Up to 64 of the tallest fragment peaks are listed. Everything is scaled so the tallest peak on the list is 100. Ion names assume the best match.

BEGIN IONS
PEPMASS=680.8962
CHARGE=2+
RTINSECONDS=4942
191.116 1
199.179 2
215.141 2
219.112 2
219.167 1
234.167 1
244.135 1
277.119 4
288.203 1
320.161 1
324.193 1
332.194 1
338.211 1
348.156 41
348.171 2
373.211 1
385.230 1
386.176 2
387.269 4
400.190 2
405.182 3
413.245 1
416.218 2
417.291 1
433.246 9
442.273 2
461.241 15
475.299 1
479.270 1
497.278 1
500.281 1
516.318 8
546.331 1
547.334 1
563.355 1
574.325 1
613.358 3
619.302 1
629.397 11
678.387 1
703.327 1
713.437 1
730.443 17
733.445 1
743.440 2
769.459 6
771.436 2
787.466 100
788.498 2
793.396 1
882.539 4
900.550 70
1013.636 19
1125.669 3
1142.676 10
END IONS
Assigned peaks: 288.20: y(2) | 387.27: y(3) | 516.32: y(4) | 629.40: y(5) | 730.44: y(6) | 787.47: y(7) | 900.55: y(8) | 1013.64: y(9) | 1142.68: y(10) | 219.11: b(2) | 348.16: b(3) | 461.24: b(4) | 574.33: b(5) | 769.46: y(7)-H2O | 385.23: y(7)-H2O 2+ | 882.54: y(8)-H2O | 191.12: a(2) | 320.16: a(3) | 433.25: a(4) | 546.33: a(5) | 215.14: internal-TL | 277.12: internal-FE
Peptide: AFELIGTLEVIR, probability 65% or AFEIIGTLEVIR, probability 35%
I/L variants: identical fragment masses.
Observed mass: 1359.778 Da

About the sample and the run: Biological source: Adineta vaga. Recorded for this sample: material: whole animal soluble protein extract. Digestion of the proteins employed trypsin. The peptides were measured on timsTOF Pro.